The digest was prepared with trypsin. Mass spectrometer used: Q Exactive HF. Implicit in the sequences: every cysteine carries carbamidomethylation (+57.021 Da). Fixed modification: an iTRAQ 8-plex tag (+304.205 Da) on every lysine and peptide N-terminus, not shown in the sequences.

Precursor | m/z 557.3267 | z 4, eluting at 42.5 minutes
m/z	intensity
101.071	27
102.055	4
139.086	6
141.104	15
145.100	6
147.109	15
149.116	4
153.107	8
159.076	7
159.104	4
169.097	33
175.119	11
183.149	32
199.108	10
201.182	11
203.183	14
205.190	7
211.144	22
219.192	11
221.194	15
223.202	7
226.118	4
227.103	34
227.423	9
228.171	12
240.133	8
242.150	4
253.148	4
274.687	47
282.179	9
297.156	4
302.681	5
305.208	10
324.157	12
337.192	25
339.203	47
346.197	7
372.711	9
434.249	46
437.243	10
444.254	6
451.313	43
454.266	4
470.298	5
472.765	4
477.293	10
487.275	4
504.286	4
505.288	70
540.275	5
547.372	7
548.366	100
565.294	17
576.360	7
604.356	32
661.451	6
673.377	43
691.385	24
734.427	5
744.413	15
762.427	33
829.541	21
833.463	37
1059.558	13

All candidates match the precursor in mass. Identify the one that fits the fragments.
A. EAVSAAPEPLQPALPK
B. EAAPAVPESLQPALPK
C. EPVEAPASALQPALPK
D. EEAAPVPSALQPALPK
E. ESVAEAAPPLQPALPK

Answer: A
For the b and y ions, the match counts are 12 for A, 9 for B, 6 for C, 6 for D and 8 for E.

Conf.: 99%
Marked peaks: 451.313 is y1; 548.366 is y2; 274.687 is y2^2; 661.451 is y3; 829.541 is y5; 434.249 is b1; 505.288 is b2; 604.356 is b3; 691.385 is b4; 762.427 is b5; 833.463 is b6; 1059.558 is b8; 487.275 is b2-H2O; 673.377 is b4-H2O; 744.413 is b5-H2O; 477.293 is a2; 576.360 is a3; 734.427 is a5; 159.076 is int(SA); 169.097 is int(AP); 183.149 is int(PL-CO); 199.108 is int(PE-CO); 211.144 is int(PL); 226.118 is int(QP); 227.103 is int(PE); 240.133 is int(AAP); 242.150 is int(LQ); 282.179 is int(PAL); 339.203 is int(PLQ); 565.294 is int(PEPLQ); 101.071 is imm Q; 102.055 is imm E; 305.208 is whole tag